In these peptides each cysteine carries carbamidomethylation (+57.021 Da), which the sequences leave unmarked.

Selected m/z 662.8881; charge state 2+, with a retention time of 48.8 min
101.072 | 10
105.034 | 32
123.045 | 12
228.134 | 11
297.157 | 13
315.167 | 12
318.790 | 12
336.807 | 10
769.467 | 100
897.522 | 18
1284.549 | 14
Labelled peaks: 769.467 [y_6]; 897.522 [y_7]; 297.157 [b_3-H2O]; 315.167 [b_3]; 228.134 [b_2]; 101.072 [imm Q]
First choice: LNSLQPQIQKR (fairly high, 90%)
Calculated monoisotopic mass: 1323.7623 Da
Backbone bonds with an ion: 4 of 10
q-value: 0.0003
Stretches of unproven order: L1-N2, P6-R11

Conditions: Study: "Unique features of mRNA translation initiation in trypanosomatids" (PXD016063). Species in the dataset: Leishmania tarentolae and Trypanosoma cruzi strain CL Brener. Cleaved with trypsin. The experiment used Q Exactive as its mass spectrometer.